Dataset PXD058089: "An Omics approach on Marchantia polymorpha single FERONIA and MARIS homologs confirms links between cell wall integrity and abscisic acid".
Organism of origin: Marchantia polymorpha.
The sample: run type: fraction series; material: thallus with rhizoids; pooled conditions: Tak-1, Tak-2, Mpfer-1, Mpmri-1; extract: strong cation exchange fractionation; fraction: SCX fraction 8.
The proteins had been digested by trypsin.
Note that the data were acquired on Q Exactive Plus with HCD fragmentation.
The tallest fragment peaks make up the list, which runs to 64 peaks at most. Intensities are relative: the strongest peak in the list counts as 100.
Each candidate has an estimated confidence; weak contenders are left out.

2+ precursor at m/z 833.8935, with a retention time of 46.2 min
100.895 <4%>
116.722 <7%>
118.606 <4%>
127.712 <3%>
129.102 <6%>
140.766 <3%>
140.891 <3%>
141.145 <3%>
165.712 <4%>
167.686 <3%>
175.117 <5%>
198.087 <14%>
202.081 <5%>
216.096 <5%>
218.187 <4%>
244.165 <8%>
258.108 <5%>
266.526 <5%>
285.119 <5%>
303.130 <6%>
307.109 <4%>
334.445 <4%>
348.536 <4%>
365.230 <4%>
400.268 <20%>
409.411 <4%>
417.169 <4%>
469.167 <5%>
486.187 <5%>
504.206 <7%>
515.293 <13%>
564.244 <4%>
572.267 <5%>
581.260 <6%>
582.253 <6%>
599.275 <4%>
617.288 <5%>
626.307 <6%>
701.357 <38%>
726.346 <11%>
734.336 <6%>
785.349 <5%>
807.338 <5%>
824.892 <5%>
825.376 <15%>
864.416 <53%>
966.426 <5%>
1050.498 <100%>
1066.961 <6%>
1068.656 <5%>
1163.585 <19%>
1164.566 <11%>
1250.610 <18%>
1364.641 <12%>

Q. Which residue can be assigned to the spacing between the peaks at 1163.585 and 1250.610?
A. The match is serine (S): gap 87.025, residue mass 87.032.

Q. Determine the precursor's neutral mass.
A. By the relation M = (m/z − 1.00728) × 2, M is 1665.772 Da.

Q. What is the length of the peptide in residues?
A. Residue count: 15.

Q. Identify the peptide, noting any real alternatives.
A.
1. GSASNSIWYGEDRPK, probability 99%

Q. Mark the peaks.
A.
- 129.102: y_1-H2O
- 198.087: b_3-H2O
- 202.081: internal SN
- 216.096: b_3
- 244.165: y_2
- 285.119: b_4-H2O
- 303.130: b_4
- 400.268: y_3
- 417.169: b_5
- 486.187: b_6-H2O
- 504.206: b_6
- 515.293: y_4
- 599.275: b_7-H2O
- 617.288: b_7
- 701.357: y_6
- 726.346: y_12 2+
- 785.349: b_8-H2O
- 824.892: p-H2O 2+
- 825.376: p-NH3 2+
- 864.416: y_7
- 966.426: b_9
- 1050.498: y_8
- 1163.585: y_9
- 1250.610: y_10
- 1364.641: y_11

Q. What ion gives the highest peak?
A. Identity of m/z 1050.498: y_8 - the last 8 residues (WYGEDRPK), charge 1+.

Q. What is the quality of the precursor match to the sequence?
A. The mass error is -1.3 ppm, as the calculated m/z is 833.8946.

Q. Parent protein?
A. Chlorophyll a-b binding protein, chloroplastic (AXG93_1527s1140, A0A176W9J5), residues 40 to 54.